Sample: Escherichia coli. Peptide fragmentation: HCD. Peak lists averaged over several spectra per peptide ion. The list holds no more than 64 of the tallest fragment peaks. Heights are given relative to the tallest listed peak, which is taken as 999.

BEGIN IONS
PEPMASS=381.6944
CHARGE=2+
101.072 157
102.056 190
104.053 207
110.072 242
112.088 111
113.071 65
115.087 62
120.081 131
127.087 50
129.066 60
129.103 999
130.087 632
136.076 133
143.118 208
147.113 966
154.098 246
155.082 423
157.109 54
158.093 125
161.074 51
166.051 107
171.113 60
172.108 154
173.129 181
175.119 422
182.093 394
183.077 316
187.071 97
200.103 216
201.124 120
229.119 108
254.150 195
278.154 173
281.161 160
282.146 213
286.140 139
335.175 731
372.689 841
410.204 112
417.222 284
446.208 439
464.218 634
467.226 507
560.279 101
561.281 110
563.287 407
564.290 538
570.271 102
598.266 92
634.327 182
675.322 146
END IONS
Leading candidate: QAVEGMK, 99%
Monoisotopic mass: 761.3742 Da
Cleavages seen: 6 of 6
Protein: Aminomethyltransferase (gcvT, P27248)
Residues: 166-172
Protein's organism: Escherichia coli
Peak identities: a1+ (101.072); imm. E (102.056); imm. M (104.053); y1-H2O+ (129.103); y1-NH3+ (130.087); internal AV-CO (143.118); y1+ (147.113); internal AV (171.113); a2+ (172.108); b2-H2O+ (182.093); b2-NH3+ (183.077); internal EG (187.071); b2+ (200.103); internal VE-CO (201.124); internal VE (229.119); y2+ (278.154); b3-H2O+ (281.161); y5++ (282.146); internal VEG (286.140); y3+ (335.175); prec-H2O++ (372.689); b4-H2O+ (410.204); y4-H2O+ (446.208); y4+ (464.218); b5-H2O+ (467.226); y5+ (563.287); b6-H2O+ (598.266); y6+ (634.327)